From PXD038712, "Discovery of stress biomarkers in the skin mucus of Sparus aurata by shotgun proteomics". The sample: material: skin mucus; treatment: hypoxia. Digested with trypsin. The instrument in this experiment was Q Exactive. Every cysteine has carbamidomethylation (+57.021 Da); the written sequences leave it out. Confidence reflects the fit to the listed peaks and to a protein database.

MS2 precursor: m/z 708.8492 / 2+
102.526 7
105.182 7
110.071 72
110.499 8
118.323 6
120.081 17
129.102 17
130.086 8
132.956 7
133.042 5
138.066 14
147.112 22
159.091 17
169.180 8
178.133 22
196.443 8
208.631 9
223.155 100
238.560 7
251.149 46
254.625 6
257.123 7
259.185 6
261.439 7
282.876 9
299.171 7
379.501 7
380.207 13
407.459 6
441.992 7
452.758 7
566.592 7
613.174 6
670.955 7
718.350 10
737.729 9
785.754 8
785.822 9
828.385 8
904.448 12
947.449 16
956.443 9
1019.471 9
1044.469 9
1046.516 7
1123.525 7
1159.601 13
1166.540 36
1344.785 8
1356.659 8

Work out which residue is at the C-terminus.
Lysine, K.

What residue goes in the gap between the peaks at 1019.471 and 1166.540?
The step is 147.069; phenylalanine (F) has residue mass 147.068 and matches it.

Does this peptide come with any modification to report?
None to report.

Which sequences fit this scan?
HIFDSVEQQWK (prob. 99%)

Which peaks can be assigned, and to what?
110.07 H immonium | 120.08 F immonium | 129.10 y1-H2O | 130.09 y1-NH3 | 147.11 y1 | 159.09 W immonium | 223.16 a2 | 251.15 b2 | 257.12 QQ internal | 380.21 b3-H2O | 718.35 y5 | 828.39 b7 | 904.45 y7 | 956.44 b8 | 1019.47 y8 | 1166.54 y9